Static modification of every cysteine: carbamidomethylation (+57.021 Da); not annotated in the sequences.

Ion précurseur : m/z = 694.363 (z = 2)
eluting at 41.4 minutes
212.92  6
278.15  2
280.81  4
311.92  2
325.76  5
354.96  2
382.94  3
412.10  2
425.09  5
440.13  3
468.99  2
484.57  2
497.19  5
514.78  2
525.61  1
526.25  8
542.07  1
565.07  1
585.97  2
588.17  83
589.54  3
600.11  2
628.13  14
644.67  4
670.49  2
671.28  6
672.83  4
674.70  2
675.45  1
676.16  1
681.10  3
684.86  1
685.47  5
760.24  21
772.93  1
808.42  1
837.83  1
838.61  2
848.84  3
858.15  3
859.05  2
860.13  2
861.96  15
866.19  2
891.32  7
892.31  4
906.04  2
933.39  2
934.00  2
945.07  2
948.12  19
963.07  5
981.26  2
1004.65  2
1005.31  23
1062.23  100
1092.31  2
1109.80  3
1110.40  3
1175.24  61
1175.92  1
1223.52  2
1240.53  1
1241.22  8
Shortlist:
* VLIGGGMAYTFMK: firm, 99%
Modified residues: none
Chemical formula: C64H102N14O16S2
Matched intensity: 81%
Cleavages seen: 11 of 12
From protein: Phosphoglycerate kinase (pgk, A0A2T5IN96)
Residues: 220-232
Order not fixed by the main ion series: A8-Y9
Fragment ions: 212.92 (b2) | 354.96 (a4) | 382.94 (b4) | 412.10 (a5) | 425.09 (y3) | 440.13 (b5) | 497.19 (b6) | 526.25 (y4) | 588.17 (y11²⁺) | 600.11 (a7) | 628.13 (b7) | 644.67 (y12²⁺) | 681.10 (b8-H2O) | 760.24 (y6) | 861.96 (b9) | 891.32 (y7) | 892.31 (y7 M+1) | 948.12 (y8) | 1005.31 (y9) | 1062.23 (y10) | 1092.31 (b11-H2O) | 1110.40 (b11) | 1175.24 (y11) | 1241.22 (b12)

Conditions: The sample was obtained from Trichococcus patagoniensis. Proteins were subjected to digestion with trypsin. MS/MS on LTQ Orbitrap, fragmentation by CID. The fragment scans are low resolution (about ±0.5 m/z).